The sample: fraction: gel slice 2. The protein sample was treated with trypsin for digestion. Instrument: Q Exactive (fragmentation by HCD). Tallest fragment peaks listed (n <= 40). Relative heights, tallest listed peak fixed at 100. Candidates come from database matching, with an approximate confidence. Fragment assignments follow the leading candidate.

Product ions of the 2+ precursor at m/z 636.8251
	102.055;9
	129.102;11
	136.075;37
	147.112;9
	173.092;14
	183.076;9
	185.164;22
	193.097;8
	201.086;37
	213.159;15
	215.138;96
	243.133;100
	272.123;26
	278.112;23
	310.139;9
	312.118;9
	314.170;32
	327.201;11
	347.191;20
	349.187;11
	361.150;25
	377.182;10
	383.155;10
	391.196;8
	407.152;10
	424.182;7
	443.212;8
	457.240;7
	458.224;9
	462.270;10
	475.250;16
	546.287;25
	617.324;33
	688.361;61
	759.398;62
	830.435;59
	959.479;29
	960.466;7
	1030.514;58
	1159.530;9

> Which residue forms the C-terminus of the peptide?
K, that is, lysine.

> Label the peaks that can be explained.
imm(E) 102.055
y1-H2O 129.102
y1 147.112
EA-CO internal 173.092
EA-H2O internal 183.076
EA internal 201.086
a2 215.138
b2 243.133
AEA internal 272.123
b3 314.170
y3 347.191
b4 443.212
y4-H2O 457.240
y4-NH3 458.224
y4 475.250
y5 546.287
y6 617.324
y7 688.361
y8 759.398
y9 830.435
y10 959.479
y11 1030.514

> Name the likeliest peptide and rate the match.
LEAEAAAAAQAEK
Probability correct: 0.99

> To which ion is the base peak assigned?
m/z 243.133 = b2; the first 2 residues (LE), charge 1+.